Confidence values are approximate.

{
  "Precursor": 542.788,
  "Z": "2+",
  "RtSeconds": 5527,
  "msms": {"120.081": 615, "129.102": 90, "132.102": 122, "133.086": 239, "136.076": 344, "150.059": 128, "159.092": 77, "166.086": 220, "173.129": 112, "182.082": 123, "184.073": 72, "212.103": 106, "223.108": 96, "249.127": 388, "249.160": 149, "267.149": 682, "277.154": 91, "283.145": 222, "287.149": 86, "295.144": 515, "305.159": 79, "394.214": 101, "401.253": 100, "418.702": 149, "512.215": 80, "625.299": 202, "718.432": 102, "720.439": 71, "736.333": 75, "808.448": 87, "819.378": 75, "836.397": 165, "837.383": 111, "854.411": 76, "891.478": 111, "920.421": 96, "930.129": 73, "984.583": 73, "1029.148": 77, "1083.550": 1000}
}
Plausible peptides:
- FYSNIQTVI	99%
Chemical formula: C51H77N11O15 | Cleavages seen: 4 of 8 | Protein: DNA-directed RNA polymerase II subunit RPB1 (POLR2A, P24928) | Protein's organism: Homo sapiens | Measured neutral mass: 1083.561 Da
Peak labels:
120.081  immonium F
132.102  y1
136.076  immonium Y
283.145  a2
512.215  b4
625.299  b5
736.333  b6-NH3
836.397  b7-H2O
837.383  b7-NH3
854.411  b7

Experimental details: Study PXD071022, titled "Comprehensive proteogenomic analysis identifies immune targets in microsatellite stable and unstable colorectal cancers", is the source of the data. The origin of the sample is Homo sapiens. Peptides analyzed as is, no protease digest. Instrument = Orbitrap Ascend.